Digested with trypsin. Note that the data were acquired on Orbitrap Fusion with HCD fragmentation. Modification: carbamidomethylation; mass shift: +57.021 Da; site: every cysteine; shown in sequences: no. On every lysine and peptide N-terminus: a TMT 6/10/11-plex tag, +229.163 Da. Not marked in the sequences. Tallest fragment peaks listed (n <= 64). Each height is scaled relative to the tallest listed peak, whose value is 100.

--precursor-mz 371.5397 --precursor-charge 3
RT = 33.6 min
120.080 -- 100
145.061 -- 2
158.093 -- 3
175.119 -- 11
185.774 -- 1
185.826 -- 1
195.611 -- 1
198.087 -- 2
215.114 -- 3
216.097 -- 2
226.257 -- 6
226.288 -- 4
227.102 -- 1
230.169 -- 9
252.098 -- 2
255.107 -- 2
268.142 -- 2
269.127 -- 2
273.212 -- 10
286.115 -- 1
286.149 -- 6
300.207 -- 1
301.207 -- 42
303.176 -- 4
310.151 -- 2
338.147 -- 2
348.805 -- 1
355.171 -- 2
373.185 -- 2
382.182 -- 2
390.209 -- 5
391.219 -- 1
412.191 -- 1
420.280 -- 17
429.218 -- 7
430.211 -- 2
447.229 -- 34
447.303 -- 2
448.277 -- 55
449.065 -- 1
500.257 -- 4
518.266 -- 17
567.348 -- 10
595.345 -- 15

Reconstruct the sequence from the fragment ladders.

For the precursor at m/z 371.5397 in charge state 3+, the neutral mass is 1111.597 Da.

Reading the y ions from the C-terminus, with water plus a proton (19.018) as the start:
y1 175.119: +156.101 = R
y2 303.176: +128.057 = Q
y3 390.209: +87.033 = S
y4 447.229: +57.020 = G
y5 518.266: +71.037 = A
From: last y ion; to: whole peptide (MH+); difference: 594.34 = a stretch of undetermined residues

b ladder from the N-terminus, baseline proton = 1.007:
b1 301.207: +300.200 = A with the terminal +229.16
b2 448.277: +147.070 = F
b3 595.345: +147.068 = F

We match the spectrum to AFFAGSQR, calculated mass 1111.598 Da.

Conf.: high
Annotation:
ion	m/z
immonium F	120.080
b2	448.277
b1	301.207
y4	447.229
a2	420.280
y5	518.266
b3	595.345
y1	175.119
a1	273.212
a3	567.348
intact tag	230.169
y4-18	429.218
y2-17	286.149
y3	390.209
y5-18	500.257
y2	303.176
y4-18(2+)	215.114
y1-17	158.093
y4-17	430.211
internal SQ-18	198.087
y3-17	373.185
internal SQ	216.097
internal GS	145.061
y3(2+)	195.611